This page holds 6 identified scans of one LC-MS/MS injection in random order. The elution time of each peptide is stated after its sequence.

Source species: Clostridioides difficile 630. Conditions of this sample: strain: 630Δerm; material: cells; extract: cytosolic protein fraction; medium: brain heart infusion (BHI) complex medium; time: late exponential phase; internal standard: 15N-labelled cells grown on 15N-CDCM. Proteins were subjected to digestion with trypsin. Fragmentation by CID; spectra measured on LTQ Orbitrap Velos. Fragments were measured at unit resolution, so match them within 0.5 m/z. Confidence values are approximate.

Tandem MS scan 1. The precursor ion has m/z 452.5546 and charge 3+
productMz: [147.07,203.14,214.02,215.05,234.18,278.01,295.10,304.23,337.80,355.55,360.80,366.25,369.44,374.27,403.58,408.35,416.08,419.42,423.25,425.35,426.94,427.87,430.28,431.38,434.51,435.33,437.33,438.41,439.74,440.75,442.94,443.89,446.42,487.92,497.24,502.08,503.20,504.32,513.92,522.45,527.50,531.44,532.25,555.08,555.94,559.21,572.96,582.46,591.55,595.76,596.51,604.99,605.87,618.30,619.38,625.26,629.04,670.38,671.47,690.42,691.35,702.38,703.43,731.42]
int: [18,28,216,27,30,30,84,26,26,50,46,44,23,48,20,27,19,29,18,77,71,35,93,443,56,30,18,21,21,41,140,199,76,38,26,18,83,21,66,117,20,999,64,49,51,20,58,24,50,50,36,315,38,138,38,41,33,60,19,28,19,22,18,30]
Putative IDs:
* FM[Oxidation]SDKLDEAGVK | 0.99
Peaks accounted for: 295.10 = b2 | 374.27 = y4 | 430.28 = y8 2+ | 497.24 = b4 | 503.20 = y5 | 504.32 = y5 13C | 522.45 = y10-H2O 2+ | 531.44 = y10 2+ | 604.99 = y11 2+ | 618.30 = y6 | 619.38 = y6 13C | 625.26 = b5 | 731.42 = y7
RT: 30.5 min

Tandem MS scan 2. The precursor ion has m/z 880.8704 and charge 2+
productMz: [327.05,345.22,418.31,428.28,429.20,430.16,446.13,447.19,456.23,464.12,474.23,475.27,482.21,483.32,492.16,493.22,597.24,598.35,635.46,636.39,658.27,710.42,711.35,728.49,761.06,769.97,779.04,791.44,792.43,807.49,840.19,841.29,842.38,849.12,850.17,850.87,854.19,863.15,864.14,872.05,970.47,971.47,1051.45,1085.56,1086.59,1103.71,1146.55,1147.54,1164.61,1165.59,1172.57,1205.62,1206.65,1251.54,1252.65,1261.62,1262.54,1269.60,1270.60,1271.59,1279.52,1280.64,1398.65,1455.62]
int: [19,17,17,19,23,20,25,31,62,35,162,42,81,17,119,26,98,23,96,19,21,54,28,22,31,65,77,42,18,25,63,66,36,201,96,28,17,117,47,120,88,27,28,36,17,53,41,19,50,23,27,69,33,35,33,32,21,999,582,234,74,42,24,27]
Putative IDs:
* FGTGEPSDEMIDSM[Oxidation]TK | 0.99
Peaks accounted for: 345.22 = b4-H2O | 474.23 = b5-H2O | 475.27 = b5-H2O 13C | 482.21 = y4 | 483.32 = y4 13C | 492.16 = b5 | 493.22 = b5 13C | 597.24 = y5 | 598.35 = y5 13C | 635.46 = y11 2+ | 658.27 = b7-H2O | 710.42 = y6 | 711.35 = y6 13C | 728.49 = y13 2+ | 779.04 = y14 2+ | 791.44 = b8 | 792.43 = b8 13C | 807.49 = y15 2+ | 841.29 = y7 | 842.38 = y7 13C | 872.05 = prec-H2O 2+ | 970.47 = y8 | 971.47 = y8 13C | 1051.45 = b10 | 1085.56 = y9 | 1086.59 = y9 13C | 1146.55 = b11-H2O | 1147.54 = b11-H2O 13C | 1164.61 = b11 | 1165.59 = b11 13C | 1172.57 = y10 | 1261.62 = b12-H2O | 1262.54 = b12-H2O 13C | 1269.60 = y11 | 1270.60 = y11 13C | 1279.52 = b12 | 1280.64 = b12 13C | 1398.65 = y12 | 1455.62 = y13
RT: 42.7 min

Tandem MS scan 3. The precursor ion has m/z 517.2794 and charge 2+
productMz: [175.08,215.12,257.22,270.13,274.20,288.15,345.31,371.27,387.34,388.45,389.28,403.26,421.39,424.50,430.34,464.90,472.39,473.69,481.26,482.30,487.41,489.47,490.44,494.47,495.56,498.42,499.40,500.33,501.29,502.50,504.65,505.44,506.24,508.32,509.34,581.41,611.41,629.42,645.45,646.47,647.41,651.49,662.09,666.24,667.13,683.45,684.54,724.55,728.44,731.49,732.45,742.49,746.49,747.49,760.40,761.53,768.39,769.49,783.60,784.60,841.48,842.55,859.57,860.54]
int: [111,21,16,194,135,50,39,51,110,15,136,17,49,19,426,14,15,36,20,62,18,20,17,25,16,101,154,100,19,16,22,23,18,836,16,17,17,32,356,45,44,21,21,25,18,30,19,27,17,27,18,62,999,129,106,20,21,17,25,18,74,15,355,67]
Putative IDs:
* SSITEEIVR | 0.99
Peaks accounted for: 175.08 = b2 or y1 | 270.13 = b3-H2O | 274.20 = y2 | 288.15 = b3 | 371.27 = b4-H2O | 387.34 = y3 | 388.45 = y3 13C | 389.28 = b4 | 430.34 = y7 2+ | 498.42 = y4-H2O | 499.40 = y4-NH3 | 508.32 = prec-H2O 2+ | 629.42 = b6-H2O | 645.45 = y5 | 646.47 = y5 13C | 742.49 = b7-H2O | 746.49 = y6 | 747.49 = y6 13C | 760.40 = b7 | 761.53 = b7 13C | 859.57 = y7 | 860.54 = y7 13C
RT: 39.6 min

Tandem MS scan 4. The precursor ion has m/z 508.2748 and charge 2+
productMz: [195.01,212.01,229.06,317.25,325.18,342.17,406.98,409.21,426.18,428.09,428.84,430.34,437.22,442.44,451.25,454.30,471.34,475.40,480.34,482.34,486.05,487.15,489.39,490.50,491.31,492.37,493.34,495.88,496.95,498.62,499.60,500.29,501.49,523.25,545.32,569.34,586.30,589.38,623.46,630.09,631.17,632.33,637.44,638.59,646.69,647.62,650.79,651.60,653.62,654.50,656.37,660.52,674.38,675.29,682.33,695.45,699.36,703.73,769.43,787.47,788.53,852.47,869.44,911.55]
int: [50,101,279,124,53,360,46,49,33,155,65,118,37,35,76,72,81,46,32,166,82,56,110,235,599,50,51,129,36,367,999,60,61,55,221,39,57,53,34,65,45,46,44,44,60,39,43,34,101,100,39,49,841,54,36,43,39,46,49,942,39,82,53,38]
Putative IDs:
* NNLEDLGLK | 0.99
Peaks accounted for: 212.01 = b2-NH3 | 229.06 = b2 | 317.25 = y3 | 325.18 = b3-NH3 | 342.17 = b3 | 430.34 = y4 | 451.25 = y8 2+ | 454.30 = b4-NH3 | 471.34 = b4 | 499.60 = prec-H2O 2+ | 545.32 = y5 | 586.30 = b5 | 656.37 = y6-H2O | 674.38 = y6 | 675.29 = y6 13C | 682.33 = b6-NH3 | 699.36 = b6 | 769.43 = y7-H2O | 787.47 = y7 | 788.53 = y7 13C | 852.47 = b8-NH3 | 869.44 = b8
RT: 47.5 min

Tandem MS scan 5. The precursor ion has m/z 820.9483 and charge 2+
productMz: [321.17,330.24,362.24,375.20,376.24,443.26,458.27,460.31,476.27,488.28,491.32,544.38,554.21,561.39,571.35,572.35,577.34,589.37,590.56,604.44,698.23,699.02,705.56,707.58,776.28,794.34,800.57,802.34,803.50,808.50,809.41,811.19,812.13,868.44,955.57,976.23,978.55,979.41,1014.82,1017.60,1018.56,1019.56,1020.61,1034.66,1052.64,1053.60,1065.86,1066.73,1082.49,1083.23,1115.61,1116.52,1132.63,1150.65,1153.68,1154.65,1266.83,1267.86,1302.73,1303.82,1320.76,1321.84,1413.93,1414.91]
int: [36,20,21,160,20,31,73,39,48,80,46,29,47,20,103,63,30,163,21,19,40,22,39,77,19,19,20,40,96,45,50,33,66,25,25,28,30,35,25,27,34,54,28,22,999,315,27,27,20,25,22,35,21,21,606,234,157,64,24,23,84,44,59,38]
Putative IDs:
* LNFITPSYTIGISSK | 0.99
Peaks accounted for: 321.17 = y3 | 375.20 = b3 | 376.24 = b3 13C | 460.31 = a4 | 488.28 = b4 | 491.32 = y5 | 561.39 = a5 | 571.35 = b5-H2O | 577.34 = y11 2+ | 589.37 = b5 | 590.56 = b5 13C | 604.44 = y6 | 705.56 = y7 | 707.58 = y13 2+ | 812.13 = prec-H2O 2+ | 868.44 = y8 | 955.57 = y9 | 1019.56 = b9-H2O | 1034.66 = y10-H2O | 1052.64 = y10 | 1053.60 = y10 13C | 1132.63 = b10-H2O | 1150.65 = b10 | 1153.68 = y11 | 1154.65 = y11 13C | 1266.83 = y12 | 1267.86 = y12 13C | 1302.73 = b12-H2O | 1320.76 = b12 | 1321.84 = b12 13C | 1413.93 = y13 | 1414.91 = y13 13C
RT: 65.7 min

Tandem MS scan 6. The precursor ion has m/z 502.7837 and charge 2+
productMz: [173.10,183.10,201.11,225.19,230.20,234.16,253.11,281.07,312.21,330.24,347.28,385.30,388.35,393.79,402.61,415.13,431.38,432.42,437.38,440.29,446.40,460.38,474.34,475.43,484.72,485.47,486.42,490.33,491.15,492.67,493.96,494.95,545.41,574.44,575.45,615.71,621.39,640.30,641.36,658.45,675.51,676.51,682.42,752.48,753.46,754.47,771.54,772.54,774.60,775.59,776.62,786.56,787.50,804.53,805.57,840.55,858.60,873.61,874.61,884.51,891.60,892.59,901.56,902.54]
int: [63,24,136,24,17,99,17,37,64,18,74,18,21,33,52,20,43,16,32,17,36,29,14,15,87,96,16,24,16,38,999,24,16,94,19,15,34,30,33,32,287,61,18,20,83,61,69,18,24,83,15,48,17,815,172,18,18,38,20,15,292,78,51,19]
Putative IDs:
* LSETNLLSK | 0.99
Peaks accounted for: 183.10 = b2-H2O | 201.11 = b2 | 234.16 = y2 | 312.21 = b3-H2O | 347.28 = y3 | 431.38 = b4 | 432.42 = b4 13C | 446.40 = y8 2+ | 460.38 = y4 | 493.96 = prec-H2O 2+ | 574.44 = y5 | 575.45 = y5 13C | 641.36 = b6-NH3 | 675.51 = y6 | 676.51 = y6 13C | 753.46 = b7-H2O | 771.54 = b7 | 772.54 = b7 13C | 786.56 = y7-H2O | 804.53 = y7 | 805.57 = y7 13C | 873.61 = y8-H2O | 891.60 = y8 | 892.59 = y8 13C
RT: 37.5 min